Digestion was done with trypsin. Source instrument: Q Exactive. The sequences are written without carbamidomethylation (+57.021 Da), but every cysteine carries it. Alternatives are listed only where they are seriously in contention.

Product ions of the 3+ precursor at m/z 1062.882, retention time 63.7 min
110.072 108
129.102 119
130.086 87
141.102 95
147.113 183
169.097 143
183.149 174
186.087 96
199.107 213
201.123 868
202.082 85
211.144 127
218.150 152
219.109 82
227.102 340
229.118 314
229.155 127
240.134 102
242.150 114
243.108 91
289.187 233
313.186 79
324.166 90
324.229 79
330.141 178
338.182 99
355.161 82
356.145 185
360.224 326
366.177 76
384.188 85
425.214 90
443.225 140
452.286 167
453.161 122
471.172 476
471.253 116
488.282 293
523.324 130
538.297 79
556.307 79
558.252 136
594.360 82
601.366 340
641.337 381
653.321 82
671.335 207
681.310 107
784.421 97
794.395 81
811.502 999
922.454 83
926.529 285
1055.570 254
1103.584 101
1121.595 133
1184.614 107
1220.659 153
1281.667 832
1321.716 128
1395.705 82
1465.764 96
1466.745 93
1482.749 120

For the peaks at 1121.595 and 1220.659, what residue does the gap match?
The spacing of 99.064 matches valine (V), whose residue mass is 99.068.

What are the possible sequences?
- DISGGQLLLSHVTSGPAASNPEEDPILQAAAK (confidence 0.99)

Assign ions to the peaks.
811.50 -> y8, 201.12 -> a2, 1281.67 -> y12, 471.17 -> internal PEED, 641.34 -> y12 2+, 227.10 -> internal PE, 601.37 -> y6, 360.22 -> y4, 229.12 -> b2, 488.28 -> y5, 926.53 -> y9, 1055.57 -> y10, 289.19 -> y3, 199.11 -> internal PE-CO, 671.34 -> b7, 356.15 -> internal PEE, 147.11 -> y1, 330.14 -> internal SGGQ, 183.15 -> internal PI-CO, 452.29 -> internal PILQ, 1220.66 -> b12, 218.15 -> y2, 169.10 -> internal PA, 558.25 -> b6, 1121.60 -> b11, 523.32 -> internal PILQA, 1321.72 -> b13, 211.14 -> internal PI, 1482.75 -> y14, 129.10 -> y1-H2O, 471.25 -> y5-NH3, 242.15 -> internal QL, 110.07 -> immonium H, 681.31 -> internal PEEDPI, 1184.61 -> y11, 240.13 -> internal PAA, 1103.58 -> b11-H2O, 338.18 -> internal LSH, 784.42 -> b8, 186.09 -> internal GQ, 1465.76 -> b15, 141.10 -> internal PA-CO, 243.11 -> internal GGQ, 324.17 -> internal SHV, 425.21 -> internal SHVT, 130.09 -> y1-NH3, 202.08 -> internal SN, 1395.71 -> y13, 355.16 -> b4-H2O, 594.36 -> internal PILQAA, 653.32 -> b7-H2O, 313.19 -> internal LQA, 324.23 -> internal PIL